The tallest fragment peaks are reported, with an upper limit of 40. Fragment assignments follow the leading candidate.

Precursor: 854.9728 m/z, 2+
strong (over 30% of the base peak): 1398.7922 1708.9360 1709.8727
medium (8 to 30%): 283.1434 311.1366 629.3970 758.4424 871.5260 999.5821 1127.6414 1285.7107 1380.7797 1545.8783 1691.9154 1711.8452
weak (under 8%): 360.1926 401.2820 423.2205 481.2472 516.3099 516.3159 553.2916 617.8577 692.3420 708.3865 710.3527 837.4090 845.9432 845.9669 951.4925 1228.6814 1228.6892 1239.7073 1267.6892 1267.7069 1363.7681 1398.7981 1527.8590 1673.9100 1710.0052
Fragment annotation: 401.2820 -> y3 +LLR; 516.3159 -> y4 +D; 629.3970 -> y5 +L; 758.4424 -> y6 +E; 871.5260 -> y7 +L; 999.5821 -> y8 +Q; 1127.6414 -> y9 +Q; 1228.6892 -> y10 +T; 1285.7107 -> y11 +G; 1398.7922 -> y12 +L; 1545.8783 -> y13 +F; 311.1366 -> b2 +YF; 481.2472 -> b4 +LG; 710.3527 -> b6 +TQ; 951.4925 -> b8 +QL; 1267.7069 -> y11-H2O; 1380.7797 -> y12-H2O; 1527.8590 -> y13-H2O; 692.3420 -> b6-H2O; 283.1434 -> a2; 845.9669 -> precursor-H2O^2+; 1708.9360 -> precursor
Candidate: YFLGTQQLELDLLR - confident, 99%
Mass error: +6.7 ppm
Intensity explained: 74%
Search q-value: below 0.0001
Neutral mass: 1707.931 Da
Order not fixed by the main ion series: L12-R14

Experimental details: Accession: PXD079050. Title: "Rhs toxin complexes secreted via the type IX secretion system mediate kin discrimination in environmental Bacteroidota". Species: Chryseobacterium nematophagum. Experimental condition: material: culture supernatant (secreted proteins); time: overnight culture; extract: TCA precipitation. The protease here was trypsin. The experiment used timsTOF HT as its mass spectrometer.